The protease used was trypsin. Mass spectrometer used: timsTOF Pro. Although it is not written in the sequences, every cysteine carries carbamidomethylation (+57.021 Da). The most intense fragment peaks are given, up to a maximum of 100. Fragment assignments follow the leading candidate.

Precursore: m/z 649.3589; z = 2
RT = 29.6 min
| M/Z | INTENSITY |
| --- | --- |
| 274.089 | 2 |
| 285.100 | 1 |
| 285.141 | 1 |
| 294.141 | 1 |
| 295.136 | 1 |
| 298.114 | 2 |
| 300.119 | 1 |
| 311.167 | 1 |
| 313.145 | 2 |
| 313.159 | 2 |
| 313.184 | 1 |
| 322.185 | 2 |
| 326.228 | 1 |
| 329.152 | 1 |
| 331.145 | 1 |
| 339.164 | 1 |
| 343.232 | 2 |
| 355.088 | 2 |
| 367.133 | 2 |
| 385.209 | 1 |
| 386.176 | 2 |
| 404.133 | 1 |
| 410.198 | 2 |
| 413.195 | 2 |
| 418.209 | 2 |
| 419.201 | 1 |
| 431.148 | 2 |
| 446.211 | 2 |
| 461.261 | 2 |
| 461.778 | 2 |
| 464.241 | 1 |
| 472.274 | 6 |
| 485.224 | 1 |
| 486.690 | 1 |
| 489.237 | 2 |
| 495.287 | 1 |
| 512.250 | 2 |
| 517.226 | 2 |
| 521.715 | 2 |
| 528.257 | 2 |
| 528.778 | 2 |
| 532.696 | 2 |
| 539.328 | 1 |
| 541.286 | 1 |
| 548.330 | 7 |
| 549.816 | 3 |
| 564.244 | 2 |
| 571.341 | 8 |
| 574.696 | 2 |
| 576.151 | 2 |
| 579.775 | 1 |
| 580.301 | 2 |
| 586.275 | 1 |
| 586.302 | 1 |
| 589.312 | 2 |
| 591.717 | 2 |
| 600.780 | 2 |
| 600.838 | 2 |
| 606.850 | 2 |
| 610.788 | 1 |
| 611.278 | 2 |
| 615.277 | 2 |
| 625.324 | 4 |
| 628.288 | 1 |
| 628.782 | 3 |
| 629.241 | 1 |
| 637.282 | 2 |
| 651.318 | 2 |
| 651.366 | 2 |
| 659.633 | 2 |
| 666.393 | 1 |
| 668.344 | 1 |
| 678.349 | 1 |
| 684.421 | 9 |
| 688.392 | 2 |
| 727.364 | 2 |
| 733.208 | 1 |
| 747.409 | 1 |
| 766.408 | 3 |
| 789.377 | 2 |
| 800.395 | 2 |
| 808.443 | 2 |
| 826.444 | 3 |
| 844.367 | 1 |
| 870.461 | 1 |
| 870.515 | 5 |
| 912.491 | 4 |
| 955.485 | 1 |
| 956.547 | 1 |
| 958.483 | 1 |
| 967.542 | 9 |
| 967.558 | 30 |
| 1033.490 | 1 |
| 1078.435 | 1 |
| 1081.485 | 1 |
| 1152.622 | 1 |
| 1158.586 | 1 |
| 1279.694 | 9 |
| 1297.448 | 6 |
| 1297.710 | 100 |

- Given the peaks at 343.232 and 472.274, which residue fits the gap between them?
  Spacing 129.042 -> glutamate (E), residue mass 129.043.

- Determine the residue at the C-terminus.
  Lysine, symbol K.

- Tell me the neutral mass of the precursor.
  Neutral mass = 2 × (m/z − 1.00728) = 1296.703 Da.

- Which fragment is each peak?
  343.232 = y3+; 472.274 = y4+; 571.341 = y5+; 684.421 = y6+; 870.515 = y7+; 967.558 = y8+; 548.330 = y9++; 826.444 = b7+; 955.485 = b8+; 539.328 = y9-H2O++; 313.145 = b3-H2O+; 410.198 = b4-H2O+; 1297.710 = p+

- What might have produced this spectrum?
  SDKPWIVEPVK
Confidence: high
Runners-up: none close